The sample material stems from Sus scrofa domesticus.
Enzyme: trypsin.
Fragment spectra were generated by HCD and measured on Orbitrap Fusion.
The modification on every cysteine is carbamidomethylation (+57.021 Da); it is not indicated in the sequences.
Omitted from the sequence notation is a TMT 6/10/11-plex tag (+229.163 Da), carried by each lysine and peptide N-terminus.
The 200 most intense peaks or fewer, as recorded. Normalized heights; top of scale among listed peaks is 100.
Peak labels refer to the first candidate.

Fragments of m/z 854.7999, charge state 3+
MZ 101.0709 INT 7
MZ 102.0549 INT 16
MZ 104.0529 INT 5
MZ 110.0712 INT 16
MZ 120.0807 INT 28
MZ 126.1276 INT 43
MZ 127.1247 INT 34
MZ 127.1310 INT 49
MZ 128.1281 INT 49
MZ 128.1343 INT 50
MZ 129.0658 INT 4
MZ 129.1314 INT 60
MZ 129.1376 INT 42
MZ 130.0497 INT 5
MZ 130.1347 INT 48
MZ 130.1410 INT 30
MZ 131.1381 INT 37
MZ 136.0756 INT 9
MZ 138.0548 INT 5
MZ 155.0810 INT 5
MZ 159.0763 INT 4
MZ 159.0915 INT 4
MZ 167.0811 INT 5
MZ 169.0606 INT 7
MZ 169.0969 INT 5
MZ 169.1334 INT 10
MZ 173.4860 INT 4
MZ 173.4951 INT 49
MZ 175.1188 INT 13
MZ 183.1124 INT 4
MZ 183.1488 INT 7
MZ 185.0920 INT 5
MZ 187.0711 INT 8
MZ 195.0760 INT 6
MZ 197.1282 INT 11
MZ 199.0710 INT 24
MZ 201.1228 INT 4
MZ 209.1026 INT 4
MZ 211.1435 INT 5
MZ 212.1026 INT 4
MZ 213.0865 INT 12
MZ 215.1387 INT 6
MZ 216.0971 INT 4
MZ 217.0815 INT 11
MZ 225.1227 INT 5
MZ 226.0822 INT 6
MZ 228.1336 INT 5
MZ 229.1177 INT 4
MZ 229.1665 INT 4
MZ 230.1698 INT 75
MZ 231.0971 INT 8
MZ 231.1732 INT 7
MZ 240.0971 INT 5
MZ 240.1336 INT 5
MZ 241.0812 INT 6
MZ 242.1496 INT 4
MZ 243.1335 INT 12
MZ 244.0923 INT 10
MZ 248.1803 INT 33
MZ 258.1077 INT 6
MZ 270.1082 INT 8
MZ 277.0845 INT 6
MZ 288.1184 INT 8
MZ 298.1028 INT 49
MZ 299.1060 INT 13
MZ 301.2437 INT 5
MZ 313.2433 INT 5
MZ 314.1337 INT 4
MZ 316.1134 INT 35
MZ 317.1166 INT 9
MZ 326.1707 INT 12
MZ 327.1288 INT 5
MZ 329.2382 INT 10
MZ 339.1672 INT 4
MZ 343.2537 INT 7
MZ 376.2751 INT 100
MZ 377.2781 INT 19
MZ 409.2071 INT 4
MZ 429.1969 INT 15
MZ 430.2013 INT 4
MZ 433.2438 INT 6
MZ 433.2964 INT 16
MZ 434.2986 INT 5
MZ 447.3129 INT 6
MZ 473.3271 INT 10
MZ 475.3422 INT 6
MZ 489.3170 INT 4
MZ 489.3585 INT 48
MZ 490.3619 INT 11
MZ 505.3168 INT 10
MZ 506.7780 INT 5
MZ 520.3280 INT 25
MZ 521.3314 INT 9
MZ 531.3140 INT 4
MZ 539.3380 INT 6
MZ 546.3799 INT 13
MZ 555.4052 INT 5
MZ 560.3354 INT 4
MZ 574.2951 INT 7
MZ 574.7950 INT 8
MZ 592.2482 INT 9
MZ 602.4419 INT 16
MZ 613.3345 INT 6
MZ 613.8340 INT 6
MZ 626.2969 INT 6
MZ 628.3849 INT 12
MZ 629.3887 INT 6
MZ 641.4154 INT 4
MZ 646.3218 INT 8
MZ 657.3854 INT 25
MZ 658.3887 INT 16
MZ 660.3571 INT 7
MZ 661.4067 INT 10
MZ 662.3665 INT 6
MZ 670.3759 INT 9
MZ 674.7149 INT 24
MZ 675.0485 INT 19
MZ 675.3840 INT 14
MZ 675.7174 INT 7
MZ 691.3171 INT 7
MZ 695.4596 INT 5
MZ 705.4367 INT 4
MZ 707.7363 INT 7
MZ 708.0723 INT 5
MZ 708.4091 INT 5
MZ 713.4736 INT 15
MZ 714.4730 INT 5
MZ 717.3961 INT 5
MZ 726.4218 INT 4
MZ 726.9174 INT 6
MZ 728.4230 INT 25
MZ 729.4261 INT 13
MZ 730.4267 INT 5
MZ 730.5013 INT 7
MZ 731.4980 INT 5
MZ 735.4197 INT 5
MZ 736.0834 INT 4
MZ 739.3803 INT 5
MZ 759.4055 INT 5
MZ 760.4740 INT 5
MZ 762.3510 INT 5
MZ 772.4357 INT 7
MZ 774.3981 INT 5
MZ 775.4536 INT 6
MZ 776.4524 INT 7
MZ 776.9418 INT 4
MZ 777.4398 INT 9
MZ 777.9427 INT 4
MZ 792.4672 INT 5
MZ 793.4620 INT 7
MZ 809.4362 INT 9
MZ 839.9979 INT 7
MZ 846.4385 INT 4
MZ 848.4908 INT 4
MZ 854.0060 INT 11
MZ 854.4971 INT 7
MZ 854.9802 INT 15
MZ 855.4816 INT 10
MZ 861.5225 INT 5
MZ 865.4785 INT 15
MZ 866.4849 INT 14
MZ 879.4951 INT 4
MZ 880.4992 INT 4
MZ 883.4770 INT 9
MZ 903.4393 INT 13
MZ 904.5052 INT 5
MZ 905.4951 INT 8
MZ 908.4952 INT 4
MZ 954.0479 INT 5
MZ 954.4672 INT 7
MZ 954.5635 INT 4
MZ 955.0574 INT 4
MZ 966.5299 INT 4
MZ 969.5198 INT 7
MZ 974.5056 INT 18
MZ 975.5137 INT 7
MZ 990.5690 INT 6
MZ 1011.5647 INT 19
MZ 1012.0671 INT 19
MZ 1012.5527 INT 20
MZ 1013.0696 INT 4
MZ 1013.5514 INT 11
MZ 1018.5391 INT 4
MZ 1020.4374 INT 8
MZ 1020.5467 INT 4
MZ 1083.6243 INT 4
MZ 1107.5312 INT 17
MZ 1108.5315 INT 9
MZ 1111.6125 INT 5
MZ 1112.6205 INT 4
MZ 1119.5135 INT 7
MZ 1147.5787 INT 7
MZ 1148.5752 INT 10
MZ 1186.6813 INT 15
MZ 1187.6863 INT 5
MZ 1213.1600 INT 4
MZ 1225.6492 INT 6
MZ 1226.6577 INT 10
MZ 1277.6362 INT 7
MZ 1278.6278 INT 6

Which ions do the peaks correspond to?
376.2751 is y1 | 230.1698 is cleaved tag | 129.1314 is reporter | 128.1343 is reporter | 128.1281 is reporter | 127.1310 is reporter | 130.1347 is reporter | 126.1276 is reporter | 129.1376 is reporter | 131.1381 is reporter | 127.1247 is reporter | 130.1410 is reporter | 120.0807 is imm F | 377.2781 is y1 isotope | 1107.5312 is b8 | 102.0549 is imm E | 1186.6813 is y9 | 903.4393 is b6 | 546.3799 is y3 | 326.1707 is internal PVE | 329.2382 is b1 | 661.4067 is y4 | 1108.5315 is b8 isotope | 231.1732 is cleaved tag isotope | 660.3571 is b4 | 1277.6362 is b10 | 990.5690 is y7 | 475.3422 is y2 | 104.0529 is imm M | 774.3981 is b5 | 228.1336 is internal GIG | 1187.6863 is y9 isotope | 861.5225 is y6 | 301.2437 is a1 | 760.4740 is y5 | 531.3140 is b3

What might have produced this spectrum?
VMAENEFGIGVPVETVDAVK (prob. 99%)